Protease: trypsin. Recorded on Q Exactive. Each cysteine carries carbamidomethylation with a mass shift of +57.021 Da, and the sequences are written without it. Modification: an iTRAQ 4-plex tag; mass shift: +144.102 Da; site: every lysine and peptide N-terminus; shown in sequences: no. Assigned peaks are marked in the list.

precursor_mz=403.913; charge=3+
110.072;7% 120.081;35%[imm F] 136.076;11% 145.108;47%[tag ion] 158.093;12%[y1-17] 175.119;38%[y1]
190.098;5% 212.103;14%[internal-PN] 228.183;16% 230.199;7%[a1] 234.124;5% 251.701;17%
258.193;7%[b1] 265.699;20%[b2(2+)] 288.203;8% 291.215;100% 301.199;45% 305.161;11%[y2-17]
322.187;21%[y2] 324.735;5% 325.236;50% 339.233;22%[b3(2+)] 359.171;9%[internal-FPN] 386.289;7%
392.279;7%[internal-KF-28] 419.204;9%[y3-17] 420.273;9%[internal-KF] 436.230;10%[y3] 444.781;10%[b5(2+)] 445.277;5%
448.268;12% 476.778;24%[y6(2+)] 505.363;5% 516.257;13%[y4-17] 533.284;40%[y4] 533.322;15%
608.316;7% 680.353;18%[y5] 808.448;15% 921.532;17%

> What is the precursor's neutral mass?
The m/z less the proton mass (1.00728), all multiplied by 3, is 1208.717 Da.

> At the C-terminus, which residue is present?
Arginine, i.e. R.

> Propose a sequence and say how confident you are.
IKFPNFR
Match probability: 0.90

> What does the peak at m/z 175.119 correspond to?
m/z 175.119: y1, the last residue (R), charge 1+.

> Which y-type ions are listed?
y1, y2, y3, y4, y5 and y6.

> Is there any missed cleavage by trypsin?
Number missed: 1, directly after K2.

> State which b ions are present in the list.
b1, b2, b3 and b5.